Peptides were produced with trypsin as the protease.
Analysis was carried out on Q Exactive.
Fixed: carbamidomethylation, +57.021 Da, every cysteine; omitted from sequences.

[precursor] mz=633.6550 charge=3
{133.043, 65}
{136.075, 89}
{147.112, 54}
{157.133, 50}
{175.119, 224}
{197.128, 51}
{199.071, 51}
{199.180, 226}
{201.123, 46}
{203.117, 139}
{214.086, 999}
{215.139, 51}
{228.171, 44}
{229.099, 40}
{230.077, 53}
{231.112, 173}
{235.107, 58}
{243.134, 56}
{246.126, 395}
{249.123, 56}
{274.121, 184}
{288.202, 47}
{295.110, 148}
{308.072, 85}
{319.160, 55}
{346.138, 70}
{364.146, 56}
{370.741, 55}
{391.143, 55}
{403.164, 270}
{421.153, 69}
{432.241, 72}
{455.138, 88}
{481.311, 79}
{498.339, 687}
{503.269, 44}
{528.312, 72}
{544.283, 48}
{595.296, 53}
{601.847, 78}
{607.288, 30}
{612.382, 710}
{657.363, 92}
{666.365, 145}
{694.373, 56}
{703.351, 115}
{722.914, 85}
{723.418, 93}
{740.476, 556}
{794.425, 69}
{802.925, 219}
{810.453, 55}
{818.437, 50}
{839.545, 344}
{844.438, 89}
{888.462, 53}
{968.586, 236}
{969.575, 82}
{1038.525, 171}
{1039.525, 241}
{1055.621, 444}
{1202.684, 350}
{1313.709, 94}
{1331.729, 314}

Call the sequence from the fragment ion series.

Precursor record: m/z 633.6550 | charge 3+ | neutral mass 1897.943 Da.

y series read C-terminus first; origin at water plus a proton (19.018):
y1 175.119: +156.101 = R
y2 288.202: +113.083 = L/I
y4 498.339: +210.137 = maybe L/I + P; order not shown
y5 612.382: +114.043 = N
y6 740.476: +128.094 = K
y7 839.545: +99.069 = V
y8 968.586: +129.041 = E
y9 1055.621: +87.035 = S
y10 1202.684: +147.063 = F
y11 1331.729: +129.045 = E
Going from the last y ion to the whole peptide (MH+): 567.22 = residues not identified by this step

b series, reading in from the N-terminus, initial value a proton (1.007):
b2 295.110: +294.103 = maybe F + M(+15.99), or M + Y; order not shown
b3 455.138: +160.028 = C(+57.02)

Between the cleavages of b 455.138 and y 1331.729, by the precursor mass: 113.09 = L/I

So far the sequence reads (294.103 Da)CLEFSEVKN(210.137 Da)LR, with masses in place of the unread parts. Each L may be isoleucine.

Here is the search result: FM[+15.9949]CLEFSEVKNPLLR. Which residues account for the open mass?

Gap 294.103 -> FM[+15.9949] (294.104)
Gap 210.137 -> PL (210.137)
Total: 1897.943 Da calculated, 1897.943 Da from the precursor.

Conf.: 99%
Annotation: imm(C(cam)) (133.043) | y1 (175.119) | internal-LE-CO (215.139) | internal-VK (228.171) | b2-CH4SO (231.112) | internal-FS (235.107) | internal-LE (243.134) | internal-CL-CO (246.126) | internal-CL (274.121) | y2 (288.202) | b2 (295.110) | internal-M[+15.9949]C (308.072) | y6^2 (370.741) | b3-CH4SO (391.143) | internal-CLE (403.164) | internal-M[+15.9949]CL (421.153) | b3 (455.138) | y4-NH3 (481.311) | y4 (498.339) | y9^2 (528.312) | y10^2 (601.847) | y5 (612.382) | y11-H2O^2 (657.363) | y11^2 (666.365) | y12^2 (722.914) | y12^2 isotope (723.418) | y6 (740.476) | y13^2 (802.925) | y7 (839.545) | y8 (968.586) | y9 (1055.621) | y10 (1202.684) | y11-H2O (1313.709) | y11 (1331.729)